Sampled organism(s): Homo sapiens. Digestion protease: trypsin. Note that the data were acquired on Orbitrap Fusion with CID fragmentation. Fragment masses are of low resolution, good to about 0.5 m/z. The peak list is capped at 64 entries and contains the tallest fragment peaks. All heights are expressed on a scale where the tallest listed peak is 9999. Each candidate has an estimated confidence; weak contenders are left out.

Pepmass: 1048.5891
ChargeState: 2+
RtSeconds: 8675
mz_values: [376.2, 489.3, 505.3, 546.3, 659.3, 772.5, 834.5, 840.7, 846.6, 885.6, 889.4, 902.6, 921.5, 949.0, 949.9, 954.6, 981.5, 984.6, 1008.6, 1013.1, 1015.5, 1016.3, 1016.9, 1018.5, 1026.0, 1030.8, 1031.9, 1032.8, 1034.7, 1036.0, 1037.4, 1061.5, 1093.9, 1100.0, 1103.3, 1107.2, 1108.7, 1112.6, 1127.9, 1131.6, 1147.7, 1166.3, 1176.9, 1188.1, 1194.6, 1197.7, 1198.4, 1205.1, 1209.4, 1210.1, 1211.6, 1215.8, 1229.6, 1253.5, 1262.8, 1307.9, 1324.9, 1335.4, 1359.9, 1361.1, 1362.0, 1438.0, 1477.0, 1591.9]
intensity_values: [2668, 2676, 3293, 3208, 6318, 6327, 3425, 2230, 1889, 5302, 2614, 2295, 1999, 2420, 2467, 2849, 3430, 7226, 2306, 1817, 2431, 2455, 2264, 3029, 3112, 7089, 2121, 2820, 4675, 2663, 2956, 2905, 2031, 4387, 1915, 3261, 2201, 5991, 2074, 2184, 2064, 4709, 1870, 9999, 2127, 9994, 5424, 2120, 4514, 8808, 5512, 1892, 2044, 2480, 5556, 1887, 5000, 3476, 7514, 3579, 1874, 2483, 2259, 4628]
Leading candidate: [+229.1629]-GAMGIILVYDITDEK[+229.1629] (0.99)
Mods: a TMT 6/10/11-plex tag on the N-terminus and a TMT 6/10/11-plex tag on K15 | Chemical formula: C89[13C]8H160N18[15N]2O28S | Calculated mass: 2095.1641 Da | Precursor error: -0.2 ppm | Bonds covered: 11 of 14 | Protein: Ras-related protein Rab-13 (RAB13, P51153) | Position in protein: 80-94 | Organism: Homo sapiens | Measured neutral mass: 2095.164 Da | Order not shown by the fragments: G1-M3, I11-T12
What each peak is: 376.2 is y1; 505.3 is y2; 834.5 is y5; 1112.6 is y7; 1211.6 is y8; 1324.9 is y9; 1438.0 is y10; 489.3 is b3; 546.3 is b4; 659.3 is b5; 772.5 is b6; 885.6 is b7; 984.6 is b8; 1147.7 is b9; 1262.8 is b10; 1477.0 is b12; 1591.9 is b13; 1194.6 is y8-NH3